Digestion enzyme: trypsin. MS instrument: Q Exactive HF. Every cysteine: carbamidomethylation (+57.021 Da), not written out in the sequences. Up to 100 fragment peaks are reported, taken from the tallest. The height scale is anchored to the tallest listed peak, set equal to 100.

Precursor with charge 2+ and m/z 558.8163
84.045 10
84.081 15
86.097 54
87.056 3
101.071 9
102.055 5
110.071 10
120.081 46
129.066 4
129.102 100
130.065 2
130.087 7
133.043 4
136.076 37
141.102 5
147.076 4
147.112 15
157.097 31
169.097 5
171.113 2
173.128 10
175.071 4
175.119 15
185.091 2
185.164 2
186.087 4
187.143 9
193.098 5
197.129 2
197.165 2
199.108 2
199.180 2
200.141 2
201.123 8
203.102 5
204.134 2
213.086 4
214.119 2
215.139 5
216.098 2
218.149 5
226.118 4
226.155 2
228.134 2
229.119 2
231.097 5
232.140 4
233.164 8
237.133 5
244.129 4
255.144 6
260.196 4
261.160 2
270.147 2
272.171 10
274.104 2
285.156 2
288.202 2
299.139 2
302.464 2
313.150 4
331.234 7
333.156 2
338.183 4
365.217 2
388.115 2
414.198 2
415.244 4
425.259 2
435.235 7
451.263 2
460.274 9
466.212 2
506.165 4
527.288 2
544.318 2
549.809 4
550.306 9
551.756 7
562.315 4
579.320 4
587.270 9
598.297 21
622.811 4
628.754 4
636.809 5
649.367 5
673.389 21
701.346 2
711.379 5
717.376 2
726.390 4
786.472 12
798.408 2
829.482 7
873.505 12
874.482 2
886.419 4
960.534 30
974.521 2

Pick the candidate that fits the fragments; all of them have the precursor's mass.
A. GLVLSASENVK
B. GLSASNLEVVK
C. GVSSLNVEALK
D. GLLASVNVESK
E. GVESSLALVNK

Candidate C.

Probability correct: 0.99
Annotated peaks: 84.05 = Imm-E-H2O, 84.08 = Imm-K-NH3, 86.10 = Imm-L/I, 87.06 = Imm-N, 102.06 = Imm-E, 129.10 = a2, 130.09 = y1-NH3, 147.08 = int. SS-CO, 147.11 = y1, 157.10 = b2, 173.13 = int. SL-CO, 175.07 = int. SS, 200.14 = int. LN-CO, 201.12 = int. SL, 214.12 = int. NV, 226.12 = b3-H2O, 228.13 = int. LN, 229.12 = int. VE, 244.13 = b3, 260.20 = y2, 313.15 = b4-H2O, 331.23 = y3, 414.20 = int. NVEA, 460.27 = y4, 549.81 = precursor-H2O^2, 550.31 = precursor-NH3^2, 673.39 = y6, 786.47 = y7, 873.51 = y8, 960.53 = y9